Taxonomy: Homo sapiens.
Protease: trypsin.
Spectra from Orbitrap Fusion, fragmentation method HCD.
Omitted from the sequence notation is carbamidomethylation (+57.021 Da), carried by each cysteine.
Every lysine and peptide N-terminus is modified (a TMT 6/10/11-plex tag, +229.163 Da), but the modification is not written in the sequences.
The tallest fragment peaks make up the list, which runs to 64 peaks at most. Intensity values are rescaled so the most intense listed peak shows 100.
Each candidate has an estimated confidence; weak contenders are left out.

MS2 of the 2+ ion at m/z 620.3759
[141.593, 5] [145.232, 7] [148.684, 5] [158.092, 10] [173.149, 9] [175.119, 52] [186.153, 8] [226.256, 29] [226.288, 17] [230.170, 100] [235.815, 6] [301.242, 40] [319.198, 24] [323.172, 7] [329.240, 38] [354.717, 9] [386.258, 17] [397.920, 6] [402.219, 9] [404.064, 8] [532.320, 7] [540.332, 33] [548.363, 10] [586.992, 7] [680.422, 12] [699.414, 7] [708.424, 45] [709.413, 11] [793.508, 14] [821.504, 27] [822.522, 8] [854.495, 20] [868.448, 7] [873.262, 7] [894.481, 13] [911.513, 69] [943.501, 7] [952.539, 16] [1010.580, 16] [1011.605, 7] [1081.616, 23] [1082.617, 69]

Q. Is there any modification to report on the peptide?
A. Nope.

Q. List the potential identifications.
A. VGPGPALMLR
Estimated confidence: confident, 99%

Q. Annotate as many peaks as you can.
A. y_1-NH3 158.092, y_1 175.119, whole tag 230.170, a_1 301.242, internal-PGPA 323.172, b_1 329.240, b_2 386.258, y_3-NH3 402.219, y_4 532.320, b_4 540.332, b_6 708.424, a_7 793.508, b_7 821.504, y_8 854.495, y_9-NH3 894.481, y_9 911.513, b_8 952.539

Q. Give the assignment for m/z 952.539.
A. m/z 952.539 = b_8; the first 8 residues (VGPGPALM), charge 1+.

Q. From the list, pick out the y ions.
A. y1, y4, y8 and y9.